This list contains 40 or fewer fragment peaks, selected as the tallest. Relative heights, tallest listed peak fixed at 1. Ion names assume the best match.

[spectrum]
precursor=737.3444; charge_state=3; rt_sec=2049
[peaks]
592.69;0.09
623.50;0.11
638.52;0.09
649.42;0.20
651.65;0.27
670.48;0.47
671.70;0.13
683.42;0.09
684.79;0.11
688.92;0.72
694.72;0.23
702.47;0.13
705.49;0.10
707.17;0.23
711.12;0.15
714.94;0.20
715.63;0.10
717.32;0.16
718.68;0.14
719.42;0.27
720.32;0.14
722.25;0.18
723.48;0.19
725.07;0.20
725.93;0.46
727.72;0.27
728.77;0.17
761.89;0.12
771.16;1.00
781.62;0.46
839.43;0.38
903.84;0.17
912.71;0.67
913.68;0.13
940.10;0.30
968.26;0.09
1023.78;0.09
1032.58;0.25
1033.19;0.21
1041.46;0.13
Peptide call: no peptide assigned
Neutral mass: 2209.011 Da

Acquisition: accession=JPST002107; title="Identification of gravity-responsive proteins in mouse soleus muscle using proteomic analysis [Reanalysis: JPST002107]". The sample analysed here came from Mus musculus. The protein sample was treated with trypsin for digestion. Fragmentation by CID; spectra measured on LTQ Orbitrap Elite. Expect fragment mass errors of up to 0.5 m/z.